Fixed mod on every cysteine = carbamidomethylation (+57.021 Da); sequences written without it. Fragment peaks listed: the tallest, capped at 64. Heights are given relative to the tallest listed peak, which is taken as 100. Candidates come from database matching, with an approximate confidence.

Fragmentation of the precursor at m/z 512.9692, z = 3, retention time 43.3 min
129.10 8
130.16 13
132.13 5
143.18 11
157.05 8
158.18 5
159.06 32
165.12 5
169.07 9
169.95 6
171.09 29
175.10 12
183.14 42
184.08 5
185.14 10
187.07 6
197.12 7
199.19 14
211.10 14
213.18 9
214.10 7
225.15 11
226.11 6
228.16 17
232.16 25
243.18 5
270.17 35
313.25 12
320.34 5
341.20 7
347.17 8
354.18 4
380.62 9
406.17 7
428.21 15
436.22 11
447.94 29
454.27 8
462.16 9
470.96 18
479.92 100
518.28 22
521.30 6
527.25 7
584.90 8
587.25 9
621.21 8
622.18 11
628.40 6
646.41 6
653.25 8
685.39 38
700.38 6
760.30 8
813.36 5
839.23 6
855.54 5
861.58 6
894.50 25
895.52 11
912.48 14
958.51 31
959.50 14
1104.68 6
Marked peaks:
175.10  y1 +R
211.10  y3(2+) +M[Oxidation]V
518.28  y4 +P
646.41  y5 +K
760.30  y6 +N
861.58  y7 +T
958.51  y8 +P
479.92  y8(2+)
584.90  y10(2+) +PI
171.09  b2 +LG
270.17  b3 +V
185.14  b4(2+) +V
157.05  y1-18
628.40  y5-18
470.96  y8-18(2+)
527.25  y9-18(2+)
143.18  a2
341.20  a4
959.50  y8 13C
Peptide: LGVVPIPTNKPM[Oxidation]VR
Posterior probability: 99%
Next best: none close
Modified residues: oxidation on M12; Elemental formula: C69H121N19O18S; Precursor error: +0.0 ppm; Matched intensity: 41%; Bond coverage: 10 of 13; Organism: Mycolicibacterium smegmatis; Precursor neutral mass: 1535.886 Da

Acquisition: Sample organism: Mycolicibacterium smegmatis. Sample details: material: whole cells; medium: Middlebrook 7H9; time: mid-exponential phase (OD600 0.8); genotype: nagA deletion mutant. The sample was digested using trypsin. Instrument for these spectra: Orbitrap Fusion. Expect fragment mass errors of up to 0.5 m/z.